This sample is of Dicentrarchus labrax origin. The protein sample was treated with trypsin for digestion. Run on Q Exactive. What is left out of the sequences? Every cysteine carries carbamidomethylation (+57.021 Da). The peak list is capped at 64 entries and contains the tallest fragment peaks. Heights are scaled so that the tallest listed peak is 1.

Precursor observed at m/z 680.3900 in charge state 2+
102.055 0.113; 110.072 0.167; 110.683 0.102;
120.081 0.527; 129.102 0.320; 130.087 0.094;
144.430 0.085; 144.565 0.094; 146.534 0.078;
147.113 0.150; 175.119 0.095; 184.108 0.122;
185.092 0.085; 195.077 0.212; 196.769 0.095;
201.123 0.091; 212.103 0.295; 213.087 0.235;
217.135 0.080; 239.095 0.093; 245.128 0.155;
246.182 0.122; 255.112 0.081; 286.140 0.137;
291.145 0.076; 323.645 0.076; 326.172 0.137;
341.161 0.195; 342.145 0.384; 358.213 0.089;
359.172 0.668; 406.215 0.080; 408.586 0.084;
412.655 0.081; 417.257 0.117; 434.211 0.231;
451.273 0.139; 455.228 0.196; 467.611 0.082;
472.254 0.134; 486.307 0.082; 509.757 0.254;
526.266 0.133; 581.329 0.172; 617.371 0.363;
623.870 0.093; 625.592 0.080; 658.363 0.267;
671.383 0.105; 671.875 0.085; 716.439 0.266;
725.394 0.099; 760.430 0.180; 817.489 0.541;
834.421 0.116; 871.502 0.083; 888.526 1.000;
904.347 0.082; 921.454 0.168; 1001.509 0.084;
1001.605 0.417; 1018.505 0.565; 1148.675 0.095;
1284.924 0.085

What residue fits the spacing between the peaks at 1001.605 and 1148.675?
The gap amounts to 147.070; the matching residue is phenylalanine (F) at residue mass 147.068.

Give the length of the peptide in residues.
A total of 12 residues.

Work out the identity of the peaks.
y1+ +K 147.113
y3+ +NR 417.257
y5+ +TV 617.371
y6+ +V 716.439
y7+ +T 817.489
y8+ +A 888.526
y9+ +L 1001.605
y10+ +F 1148.675
b2+ +NP 212.103
b3+ +F 359.172
b4+ +L 472.254
y1-H2O+ 129.102
y1-NH3+ 130.087
y8-NH3+ 871.502
b2-NH3+ 195.077
b3-H2O+ 341.161
b3-NH3+ 342.145
b4-NH3+ 455.228
b5-NH3+ 526.266
b7-H2O+ 725.394
a2+ 184.108
precursor-H2O++ 671.383
precursor-NH3++ 671.875
int TV 201.123
int PF-CO 217.135
int PF 245.128
int PFL 358.213
imm(F) 120.081

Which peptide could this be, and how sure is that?
NPFLATVTVNRK
Assignment confidence: 99%

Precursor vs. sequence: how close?
Theoretical m/z 680.3908; mass error -1.2 ppm.